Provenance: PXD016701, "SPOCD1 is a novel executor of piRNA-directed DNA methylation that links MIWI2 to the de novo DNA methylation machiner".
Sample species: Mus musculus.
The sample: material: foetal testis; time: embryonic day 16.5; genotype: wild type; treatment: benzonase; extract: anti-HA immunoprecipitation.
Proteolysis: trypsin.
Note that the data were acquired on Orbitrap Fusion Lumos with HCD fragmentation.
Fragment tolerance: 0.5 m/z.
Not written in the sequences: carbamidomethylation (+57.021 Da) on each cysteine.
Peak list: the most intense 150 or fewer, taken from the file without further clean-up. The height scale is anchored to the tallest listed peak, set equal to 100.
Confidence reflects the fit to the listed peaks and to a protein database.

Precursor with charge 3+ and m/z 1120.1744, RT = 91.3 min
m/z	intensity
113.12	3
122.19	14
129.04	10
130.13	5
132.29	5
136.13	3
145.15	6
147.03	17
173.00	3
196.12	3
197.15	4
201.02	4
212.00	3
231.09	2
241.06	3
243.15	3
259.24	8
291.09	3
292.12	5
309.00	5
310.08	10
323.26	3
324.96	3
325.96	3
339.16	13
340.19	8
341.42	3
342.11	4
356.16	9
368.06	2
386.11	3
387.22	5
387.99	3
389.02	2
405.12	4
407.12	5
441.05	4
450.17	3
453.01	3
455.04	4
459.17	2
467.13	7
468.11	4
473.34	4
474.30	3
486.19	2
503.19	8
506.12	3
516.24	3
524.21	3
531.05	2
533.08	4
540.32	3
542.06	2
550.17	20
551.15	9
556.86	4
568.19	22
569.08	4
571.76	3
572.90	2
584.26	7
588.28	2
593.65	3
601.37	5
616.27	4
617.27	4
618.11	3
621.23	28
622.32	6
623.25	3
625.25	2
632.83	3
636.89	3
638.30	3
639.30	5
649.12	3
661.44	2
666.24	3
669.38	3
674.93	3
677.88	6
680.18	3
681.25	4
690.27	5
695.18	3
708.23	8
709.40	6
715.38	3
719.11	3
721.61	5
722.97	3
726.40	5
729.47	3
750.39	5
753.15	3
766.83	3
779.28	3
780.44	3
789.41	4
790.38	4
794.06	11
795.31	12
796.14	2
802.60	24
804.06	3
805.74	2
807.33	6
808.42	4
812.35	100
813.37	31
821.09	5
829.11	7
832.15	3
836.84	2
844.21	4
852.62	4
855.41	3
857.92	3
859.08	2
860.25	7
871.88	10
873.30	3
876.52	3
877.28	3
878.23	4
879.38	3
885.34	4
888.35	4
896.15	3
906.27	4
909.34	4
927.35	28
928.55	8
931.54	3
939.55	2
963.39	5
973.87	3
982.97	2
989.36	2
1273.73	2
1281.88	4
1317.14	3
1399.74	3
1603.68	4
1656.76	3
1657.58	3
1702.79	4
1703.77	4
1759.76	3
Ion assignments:
mz,ion
147.03,y1
310.08,y2
812.35,y6
927.35,y7
1656.76,y14
339.16,b3
467.13,b4
568.19,b5
639.30,b6
1603.68,b16
802.60,b16^2
1702.79,b17
1759.76,b18
129.04,y1-H2O
795.31,y6-NH3
909.34,y7-H2O
450.17,b4-NH3
550.17,b5-H2O
621.23,b6-H2O
708.23,b7-H2O
779.28,b8-H2O
794.06,b16-NH3^2
871.88,b18-NH3^2 or b18-H2O^2
569.08,b5 13C
622.32,b6-H2O 13C
796.14,y6-NH3 13C
813.37,y6 13C
928.55,y7 13C
1657.58,y14 13C
1703.77,b17 13C
Matches: {"(-17.03)-QLNQTASAPNHTADNGVGAEEETLDPNQYYK": "99%"}
Calculated monoisotopic mass: 3357.5022 Da
Precursor mass error: -0.2 ppm
From protein: Lysine--tRNA ligase (Kars1, Q99MN1)
Location: 46-76
Observed mass: 3357.501 Da